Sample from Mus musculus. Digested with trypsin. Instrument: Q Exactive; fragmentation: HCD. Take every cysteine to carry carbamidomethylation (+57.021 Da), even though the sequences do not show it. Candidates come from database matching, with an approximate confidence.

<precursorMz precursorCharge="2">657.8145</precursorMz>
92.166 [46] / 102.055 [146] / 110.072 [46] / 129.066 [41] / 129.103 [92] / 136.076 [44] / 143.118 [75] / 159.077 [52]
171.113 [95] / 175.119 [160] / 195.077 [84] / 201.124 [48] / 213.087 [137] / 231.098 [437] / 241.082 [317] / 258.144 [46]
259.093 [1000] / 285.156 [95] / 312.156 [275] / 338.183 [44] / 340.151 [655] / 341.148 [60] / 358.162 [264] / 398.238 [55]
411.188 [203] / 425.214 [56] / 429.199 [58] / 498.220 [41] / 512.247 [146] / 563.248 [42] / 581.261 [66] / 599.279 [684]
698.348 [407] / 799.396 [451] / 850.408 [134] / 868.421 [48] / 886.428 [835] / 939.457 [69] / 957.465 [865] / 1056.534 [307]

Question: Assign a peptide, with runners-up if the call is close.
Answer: EEVASTVSSSYR
Confidence in the match: confident, 99%

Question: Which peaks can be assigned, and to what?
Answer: 175.12 (y1+) | 338.18 (y2+) | 425.21 (y3+) | 512.25 (y4+) | 599.28 (y5+) | 698.35 (y6+) | 799.40 (y7+) | 886.43 (y8+) | 957.47 (y9+) | 1056.53 (y10+) | 259.09 (b2+) | 358.16 (b3+) | 429.20 (b4+) | 868.42 (y8-H2O+) | 939.46 (y9-H2O+) | 241.08 (b2-H2O+) | 340.15 (b3-H2O+) | 411.19 (b4-H2O+) | 498.22 (b5-H2O+) | 102.06 (a1+) | 231.10 (a2+) | 143.12 (VA-CO internal) | 159.08 (AS internal) | 171.11 (VA internal) | 201.12 (TV internal) | 258.14 (VAS internal) | 136.08 (imm Y)

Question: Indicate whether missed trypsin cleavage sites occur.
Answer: There are none.

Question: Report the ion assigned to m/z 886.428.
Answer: mz=886.428; ion=y8+; description=the last 8 residues (STVSSSYR), charge 1+

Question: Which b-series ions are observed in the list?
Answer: b2, b3 and b4.